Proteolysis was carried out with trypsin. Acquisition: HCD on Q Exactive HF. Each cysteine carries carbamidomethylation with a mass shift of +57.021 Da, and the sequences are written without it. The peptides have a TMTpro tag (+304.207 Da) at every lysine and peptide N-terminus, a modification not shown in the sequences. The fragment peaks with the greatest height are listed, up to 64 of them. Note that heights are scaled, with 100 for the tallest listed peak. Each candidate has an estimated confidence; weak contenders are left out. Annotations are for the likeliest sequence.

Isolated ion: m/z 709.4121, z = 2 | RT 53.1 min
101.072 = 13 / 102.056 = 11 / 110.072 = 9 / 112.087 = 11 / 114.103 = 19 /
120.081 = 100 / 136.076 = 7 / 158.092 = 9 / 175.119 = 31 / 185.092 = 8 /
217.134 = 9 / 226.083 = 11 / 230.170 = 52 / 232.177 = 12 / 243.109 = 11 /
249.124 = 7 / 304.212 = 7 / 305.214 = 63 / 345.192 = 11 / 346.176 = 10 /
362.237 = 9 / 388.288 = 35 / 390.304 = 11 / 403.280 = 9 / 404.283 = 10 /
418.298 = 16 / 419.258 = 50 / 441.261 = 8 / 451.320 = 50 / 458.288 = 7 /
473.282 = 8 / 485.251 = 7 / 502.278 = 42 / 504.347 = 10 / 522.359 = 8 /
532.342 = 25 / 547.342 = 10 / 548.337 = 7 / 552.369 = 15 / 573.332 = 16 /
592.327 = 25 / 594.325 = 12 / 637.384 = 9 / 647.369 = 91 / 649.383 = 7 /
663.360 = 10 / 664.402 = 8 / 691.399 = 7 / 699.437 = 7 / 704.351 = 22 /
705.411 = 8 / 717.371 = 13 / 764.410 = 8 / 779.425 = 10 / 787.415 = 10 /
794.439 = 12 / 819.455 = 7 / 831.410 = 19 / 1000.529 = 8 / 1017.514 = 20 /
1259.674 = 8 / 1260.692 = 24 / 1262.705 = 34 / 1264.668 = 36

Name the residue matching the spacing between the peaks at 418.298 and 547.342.
That is a gap of 129.044, so it matches glutamate (E) (residue mass 129.043).

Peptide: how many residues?
7 residues in total.

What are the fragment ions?
immonium E 102.056 | immonium F 120.081 | cleaved tag 305.214 | a1+ 390.304 | b1+ 418.298 | y1+ 451.320 | b2+ 547.342 | b4+ 691.399 | y6+ 1000.529

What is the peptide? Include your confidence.
IEGSFEK
Confidence in the match: 95%
Apparently also in the isolation window: TADLGGSSTTTEFTK, 3+, precursor 708.72. Ions: y2+ 552.369 | b3+ 592.327 | y3+ 699.437 | b4+ 705.411 | b6+ 819.455